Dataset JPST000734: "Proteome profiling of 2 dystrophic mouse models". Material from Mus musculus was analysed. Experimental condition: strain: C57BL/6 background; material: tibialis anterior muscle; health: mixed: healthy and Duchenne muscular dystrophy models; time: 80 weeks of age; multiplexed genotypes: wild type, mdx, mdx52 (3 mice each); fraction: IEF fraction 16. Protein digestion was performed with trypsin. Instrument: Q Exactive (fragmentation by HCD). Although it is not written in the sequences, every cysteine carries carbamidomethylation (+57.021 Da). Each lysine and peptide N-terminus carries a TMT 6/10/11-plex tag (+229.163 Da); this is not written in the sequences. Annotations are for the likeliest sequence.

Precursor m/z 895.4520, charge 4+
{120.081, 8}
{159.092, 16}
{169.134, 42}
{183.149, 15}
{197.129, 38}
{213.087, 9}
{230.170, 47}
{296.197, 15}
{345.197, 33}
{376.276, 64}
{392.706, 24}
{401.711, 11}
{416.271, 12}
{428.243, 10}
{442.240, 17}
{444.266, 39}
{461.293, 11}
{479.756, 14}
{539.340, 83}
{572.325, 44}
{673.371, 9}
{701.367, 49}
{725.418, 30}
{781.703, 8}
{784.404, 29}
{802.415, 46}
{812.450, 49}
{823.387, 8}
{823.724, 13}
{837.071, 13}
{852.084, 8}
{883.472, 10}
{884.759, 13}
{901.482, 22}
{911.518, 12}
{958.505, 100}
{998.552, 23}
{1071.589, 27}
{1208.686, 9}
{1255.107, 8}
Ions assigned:
imm(F): 120.081
imm(W): 159.092
internal PV-CO: 169.134
internal PV: 197.129
intact tag: 230.170
internal PVV: 296.197
b1: 345.197
y1: 376.276
a2: 416.271
b2: 444.266
y2: 539.340
b3: 572.325
a4: 673.371
b4: 701.367
y3: 725.418
b5-H2O: 784.404
b5: 802.415
y4: 812.450
b6-H2O: 883.472
b6: 901.482
y5: 911.518
b7: 958.505
y6: 998.552
b8: 1071.589
y8: 1208.686
Best candidate: DVQETVGLPVVFECAVSGSEPISVSWYK + a calcium ion in place of two protons (+37.947 Da) (site open) (very likely, 90%)
Protein: Titin (Ttn, A2ASS6)